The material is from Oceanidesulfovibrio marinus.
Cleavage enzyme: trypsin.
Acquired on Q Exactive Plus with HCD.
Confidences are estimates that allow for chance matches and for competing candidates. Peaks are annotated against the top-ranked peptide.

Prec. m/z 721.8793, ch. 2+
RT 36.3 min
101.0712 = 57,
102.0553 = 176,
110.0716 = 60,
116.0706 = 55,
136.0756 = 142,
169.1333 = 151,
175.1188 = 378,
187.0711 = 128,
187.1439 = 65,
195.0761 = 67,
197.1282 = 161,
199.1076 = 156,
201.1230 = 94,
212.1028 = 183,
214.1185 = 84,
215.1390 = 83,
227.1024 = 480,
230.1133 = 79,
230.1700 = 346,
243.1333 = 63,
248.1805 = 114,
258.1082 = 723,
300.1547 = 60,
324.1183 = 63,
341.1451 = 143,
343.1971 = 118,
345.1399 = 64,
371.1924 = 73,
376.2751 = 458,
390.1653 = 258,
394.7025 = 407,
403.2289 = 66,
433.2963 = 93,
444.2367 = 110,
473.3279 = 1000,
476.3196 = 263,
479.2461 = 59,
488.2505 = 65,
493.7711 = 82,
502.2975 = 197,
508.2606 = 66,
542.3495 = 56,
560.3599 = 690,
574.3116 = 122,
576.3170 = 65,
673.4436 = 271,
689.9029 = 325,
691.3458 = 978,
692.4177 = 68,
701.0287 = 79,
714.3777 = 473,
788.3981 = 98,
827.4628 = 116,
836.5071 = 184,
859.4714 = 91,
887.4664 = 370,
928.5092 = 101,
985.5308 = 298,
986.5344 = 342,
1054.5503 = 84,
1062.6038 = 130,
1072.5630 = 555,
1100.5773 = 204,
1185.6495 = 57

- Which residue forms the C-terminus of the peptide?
  Arginine, i.e. R.

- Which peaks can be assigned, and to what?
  {"a2": 101.0712, "imm. E": 102.0553, "y1": 175.1188, "a3": 230.1133, "b3": 258.1082, "int GEI": 300.1547, "a4": 343.1971, "b4": 371.1924, "y3": 403.2289, "y4": 502.2975, "y6": 714.3777, "y7": 827.4628, "y8": 928.5092, "y9": 985.5308, "y9 iso1": 986.5344, "y10-H2O": 1054.5503, "y10": 1072.5630, "y11": 1185.6495}

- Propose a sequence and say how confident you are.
  AGEISGTLPDVLDR
Confidence: almost certain, 99%

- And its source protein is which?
  Type II secretion system F family protein (DQK91_13420, A0A6P1ZG46), residues 138 to 151.